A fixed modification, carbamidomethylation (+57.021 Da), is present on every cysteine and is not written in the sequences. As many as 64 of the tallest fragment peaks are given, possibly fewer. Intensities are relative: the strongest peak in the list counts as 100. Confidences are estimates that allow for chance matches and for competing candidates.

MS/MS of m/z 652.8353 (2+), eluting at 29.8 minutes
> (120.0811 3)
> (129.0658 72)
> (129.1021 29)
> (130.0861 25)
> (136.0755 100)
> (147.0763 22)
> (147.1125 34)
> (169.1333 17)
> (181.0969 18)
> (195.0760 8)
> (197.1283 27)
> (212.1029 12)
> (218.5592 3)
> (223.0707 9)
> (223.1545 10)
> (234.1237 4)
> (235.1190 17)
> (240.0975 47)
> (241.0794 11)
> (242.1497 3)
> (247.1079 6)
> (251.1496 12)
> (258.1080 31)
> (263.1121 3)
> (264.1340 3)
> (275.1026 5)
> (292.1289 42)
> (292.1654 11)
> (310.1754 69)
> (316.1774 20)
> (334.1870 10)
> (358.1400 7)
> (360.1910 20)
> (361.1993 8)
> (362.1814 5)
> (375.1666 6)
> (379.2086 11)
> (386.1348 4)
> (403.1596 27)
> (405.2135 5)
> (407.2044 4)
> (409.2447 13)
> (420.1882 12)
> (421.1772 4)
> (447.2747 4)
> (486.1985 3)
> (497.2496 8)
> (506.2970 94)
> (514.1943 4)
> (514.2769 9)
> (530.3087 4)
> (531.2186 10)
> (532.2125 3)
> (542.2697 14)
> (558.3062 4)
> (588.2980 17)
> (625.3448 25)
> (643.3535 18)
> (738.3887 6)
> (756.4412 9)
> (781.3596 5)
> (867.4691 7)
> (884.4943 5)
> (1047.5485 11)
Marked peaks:
147.11 → y1
310.18 → y2
409.24 → y3
506.30 → y4
643.35 → y5
756.44 → y6
884.49 → y7
1047.55 → y8
258.11 → b2
421.18 → b3
129.10 → y1-H2O
130.09 → y1-NH3
292.17 → y2-H2O
867.47 → y7-NH3
240.10 → b2-H2O
241.08 → b2-NH3
403.16 → b3-H2O
531.22 → b4-H2O
781.36 → b6-H2O
169.13 → internal PV-CO
197.13 → internal PV
223.15 → internal LH-CO
235.12 → internal HP
242.15 → internal QL
251.15 → internal LH
264.13 → internal QY-CO
292.13 → internal QY
334.19 → internal HPV
360.19 → internal PVY
379.21 → internal QLH
405.21 → internal YQL
420.19 → internal QYQ
497.25 → internal HPVY
542.27 → internal YQLH
136.08 → immonium Y
Rank 1: EQYQLHPVYK (99%)
Modifications: none | Molecular formula: C61H89N15O17 | Monoisotopic mass: 1303.6561 Da | Mass error: -0.0 ppm | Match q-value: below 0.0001 | Source protein: Carbamoyl phosphate synthase large chain (carB, B4F2U1) | Observed mass: 1303.656 Da

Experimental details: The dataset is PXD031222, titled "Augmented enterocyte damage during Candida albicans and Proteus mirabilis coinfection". Organisms in this study: Candida albicans and Proteus mirabilis HI4320. Recorded for this sample: strain: HI4320; medium: KBM cell culture medium; treatment: none (unconditioned medium); time: 5 h. Digestion enzyme: trypsin. Analysis was carried out on Q Exactive HF.